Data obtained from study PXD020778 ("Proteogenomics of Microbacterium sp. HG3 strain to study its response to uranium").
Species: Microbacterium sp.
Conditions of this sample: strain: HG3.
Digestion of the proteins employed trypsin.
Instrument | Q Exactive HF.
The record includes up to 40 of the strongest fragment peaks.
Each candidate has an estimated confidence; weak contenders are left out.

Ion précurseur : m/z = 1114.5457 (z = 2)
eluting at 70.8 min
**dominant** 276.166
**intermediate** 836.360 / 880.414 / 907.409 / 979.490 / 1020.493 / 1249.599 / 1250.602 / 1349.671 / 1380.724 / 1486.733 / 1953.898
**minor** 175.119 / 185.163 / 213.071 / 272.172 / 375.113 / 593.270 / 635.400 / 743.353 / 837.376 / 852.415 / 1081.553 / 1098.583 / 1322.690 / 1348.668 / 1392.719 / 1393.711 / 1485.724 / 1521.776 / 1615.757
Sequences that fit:
#1 VLGSEQEHVTQLAGWMADTR	0.90
PTMs: none | Molecular formula: C95H150N28O32S | Precursor error: +3.4 ppm | Intensity explained: 68% | Cleavages seen: 9 of 19
Marked peaks:
y1+ 175.119
a2+ 185.163
y2+ 276.166
y5+ 593.270
b7+ 743.353
a8+ 852.415
b8+ 880.414
y8+ 907.409
b9+ 979.490
y9+ 1020.493
y11+ 1249.599
y11+ M+1 1250.602
y12+ 1348.668
y12+ M+1 1349.671
b13+ 1392.719
b13+ M+1 1393.711
y13+ 1485.724